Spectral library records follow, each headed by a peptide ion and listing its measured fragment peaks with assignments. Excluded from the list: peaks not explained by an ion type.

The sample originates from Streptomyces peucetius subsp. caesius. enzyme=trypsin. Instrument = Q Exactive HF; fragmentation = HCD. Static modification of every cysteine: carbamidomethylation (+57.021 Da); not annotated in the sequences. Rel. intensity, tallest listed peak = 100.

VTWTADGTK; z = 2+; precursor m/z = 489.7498
• 72.081;100.0 = imm. V
• 74.061;10.6 = imm. T
• 84.081;17.0 = imm. K-NH3
• 129.103;32.2 = y1-H2O
• 147.113;14.6 = y1
• 159.092;61.4 = imm. W
• 173.129;75.4 = a2
• 201.124;29.8 = b2
• 288.134;11.7 = y6-NH3 2+
• 305.182;31.5 = y3
• 381.177;17.0 = y7-NH3 2+
• 420.210;16.7 = y4
• 592.294;56.3 = y6
• 760.360;9.5 = y7-H2O
• 778.373;44.6 = y7
• 879.413;13.4 = y8
Est. probability: 99%